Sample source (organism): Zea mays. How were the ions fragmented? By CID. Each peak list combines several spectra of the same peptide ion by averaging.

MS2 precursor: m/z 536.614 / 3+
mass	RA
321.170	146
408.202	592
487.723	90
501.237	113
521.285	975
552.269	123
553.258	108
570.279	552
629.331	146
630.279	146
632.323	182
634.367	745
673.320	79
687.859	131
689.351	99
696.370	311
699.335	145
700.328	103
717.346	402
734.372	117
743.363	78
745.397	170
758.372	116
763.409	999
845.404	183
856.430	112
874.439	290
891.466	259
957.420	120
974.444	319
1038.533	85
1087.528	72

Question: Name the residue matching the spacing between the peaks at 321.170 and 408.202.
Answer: Spacing 87.032 -> serine (S), residue mass 87.032.

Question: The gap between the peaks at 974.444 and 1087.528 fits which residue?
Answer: Gap: 113.084 | Match: leucine or isoleucine (L/I) | Residue mass: 113.084

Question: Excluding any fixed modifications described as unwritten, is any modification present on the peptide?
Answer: No, none.

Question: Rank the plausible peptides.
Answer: DTKPQFQEIISSSK, probability 99%

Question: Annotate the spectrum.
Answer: y3 +SSK (321.170), y4 +S (408.202), y5 +I (521.285), y6 +I (634.367), y7 +E (763.409), y8 +Q (891.466), y9 +F (1038.533), y11^2 +PQ (632.323), y12^2 +K (696.370), b5 (570.279), b6 +F (717.346), b7 +Q (845.404), b8 +E (974.444), b8^2 (487.723), b9 +I (1087.528), y7-H2O (745.397), y8-NH3 (874.439), b5-H2O (552.269), b5-NH3 (553.258), b6-H2O (699.335), b8-NH3 (957.420), a6 (689.351), int(PQFQ) (501.237), int(PQFQE) (630.279), int(PQFQEI) (743.363), b6-H2O M+1 (700.328)

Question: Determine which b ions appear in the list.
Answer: b5, b6, b7, b8 and b9.

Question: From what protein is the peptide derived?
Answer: ATP synthase subunit alpha, chloroplastic (atpA, P05022), residues 467 to 480.

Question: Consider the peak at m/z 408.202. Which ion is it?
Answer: m/z 408.202 is assigned as y4, that is, the last 4 residues (SSSK), charge 1+.

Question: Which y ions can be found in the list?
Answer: y3, y4, y5, y6, y7, y8, y9, y11 and y12.